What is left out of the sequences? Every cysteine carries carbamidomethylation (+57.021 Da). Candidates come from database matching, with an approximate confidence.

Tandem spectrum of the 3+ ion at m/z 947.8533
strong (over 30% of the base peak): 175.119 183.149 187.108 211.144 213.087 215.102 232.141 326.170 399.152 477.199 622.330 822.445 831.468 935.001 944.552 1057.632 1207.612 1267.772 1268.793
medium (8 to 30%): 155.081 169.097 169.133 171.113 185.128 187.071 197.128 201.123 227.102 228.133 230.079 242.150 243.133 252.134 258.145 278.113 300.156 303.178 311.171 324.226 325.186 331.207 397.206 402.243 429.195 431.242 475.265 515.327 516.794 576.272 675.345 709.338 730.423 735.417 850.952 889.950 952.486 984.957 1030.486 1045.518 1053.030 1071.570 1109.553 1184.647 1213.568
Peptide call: FAGATQVQELGEIETPILLTNTLAVGR
Confidence: 99%
Modifications: none
Matched intensity: 34%
Bonds covered: 13 of 26
Taxon: Ruegeria pomeroyi
Fragment ions: y1 (175.119); y2 (232.141); y3 (331.207); y4 (402.243); y5 (515.327); y7 (730.423); y8 (831.468); y9 (944.552); y10 (1057.632); y12 (1267.772); b6 (576.272); b7 (675.345); b10 (1045.518); b12-H2O (1213.568); int AVG (228.133); int ELG (300.156); int PIL (324.226); int ELGE (429.195)

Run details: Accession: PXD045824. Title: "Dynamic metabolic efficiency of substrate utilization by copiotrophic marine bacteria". The study covers Alteromonas macleodii and Ruegeria pomeroyi DSS-3. The digesting enzyme was trypsin. Acquired on Orbitrap Fusion.